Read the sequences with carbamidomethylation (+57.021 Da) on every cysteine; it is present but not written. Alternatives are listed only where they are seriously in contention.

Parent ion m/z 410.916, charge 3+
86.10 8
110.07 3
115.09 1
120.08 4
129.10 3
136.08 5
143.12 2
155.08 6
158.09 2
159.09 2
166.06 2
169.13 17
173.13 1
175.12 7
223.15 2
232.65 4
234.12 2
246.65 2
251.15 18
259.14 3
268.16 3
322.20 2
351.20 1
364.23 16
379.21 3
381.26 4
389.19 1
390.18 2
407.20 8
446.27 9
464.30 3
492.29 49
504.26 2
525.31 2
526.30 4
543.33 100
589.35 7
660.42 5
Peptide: LHLQPVPGITR
Chance of being right: 0.99
Chemical formula: C56H95N17O14
Intensity explained: 79%
Cleavages seen: 7 of 10
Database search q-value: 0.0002
Observed mass: 1229.726 Da
Residues the ladder does not order: L1-H2, G8-T10
Matched peaks: 86.10 is Imm-L/I; 110.07 is Imm-H; 155.08 is internal-PG; 158.09 is y1-NH3; 175.12 is y1; 223.15 is a2; 246.65 is b4++; 251.15 is b2; 259.14 is y2-NH3; 268.16 is internal-PGI; 351.20 is internal-PVPG; 364.23 is b3; 379.21 is internal-HLQ; 446.27 is y4; 464.30 is a4; 492.29 is b4; 525.31 is y5-H2O; 526.30 is y5-NH3; 543.33 is y5; 589.35 is b5

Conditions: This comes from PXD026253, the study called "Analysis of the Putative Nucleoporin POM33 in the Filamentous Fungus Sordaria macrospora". The sample derives from Sordaria macrospora. Sample details: material: mycelium; medium: biomalt maize medium (BMM), liquid; time: 3 days growth; extract: anti-TagRFP-T pulldown, in-gel tryptic digest. Digestion was done with trypsin. Instrument = Q Exactive HF. Charge deconvolution was applied to those fragments whose charge was readable.